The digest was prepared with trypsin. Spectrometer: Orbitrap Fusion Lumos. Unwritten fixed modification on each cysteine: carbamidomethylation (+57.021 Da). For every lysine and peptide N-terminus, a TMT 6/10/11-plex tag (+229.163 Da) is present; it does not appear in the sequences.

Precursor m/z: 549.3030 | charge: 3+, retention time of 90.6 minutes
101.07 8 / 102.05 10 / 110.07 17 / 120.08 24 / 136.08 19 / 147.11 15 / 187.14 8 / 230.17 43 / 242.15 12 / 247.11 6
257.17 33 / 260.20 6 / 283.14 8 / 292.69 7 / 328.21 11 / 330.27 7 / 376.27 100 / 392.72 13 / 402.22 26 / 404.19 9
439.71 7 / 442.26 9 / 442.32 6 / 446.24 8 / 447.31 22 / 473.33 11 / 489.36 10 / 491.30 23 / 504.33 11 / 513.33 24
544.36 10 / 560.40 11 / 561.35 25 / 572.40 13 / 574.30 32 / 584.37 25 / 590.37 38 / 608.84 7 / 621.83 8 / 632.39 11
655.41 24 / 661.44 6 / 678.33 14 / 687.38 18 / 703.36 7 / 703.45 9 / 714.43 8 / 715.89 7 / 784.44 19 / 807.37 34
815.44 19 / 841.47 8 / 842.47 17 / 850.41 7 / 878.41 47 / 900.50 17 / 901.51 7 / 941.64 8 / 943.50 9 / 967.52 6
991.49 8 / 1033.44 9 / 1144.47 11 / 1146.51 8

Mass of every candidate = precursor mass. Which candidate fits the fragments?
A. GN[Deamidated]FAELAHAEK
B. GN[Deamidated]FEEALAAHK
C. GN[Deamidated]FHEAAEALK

Answer: B (GN[Deamidated]FEEALAAHK).

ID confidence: 0.98
Explained peaks: 376.27 (y1), 513.33 (y2), 257.17 (y2^2+), 584.37 (y3), 292.69 (y3^2+), 655.41 (y4), 328.21 (y4^2+), 402.22 (b2), 678.33 (b4), 807.37 (b5), 878.41 (b6), 991.49 (b7), 850.41 (a6), 102.05 (immonium E), 110.07 (immonium H), 120.08 (immonium F), 230.17 (intact tag)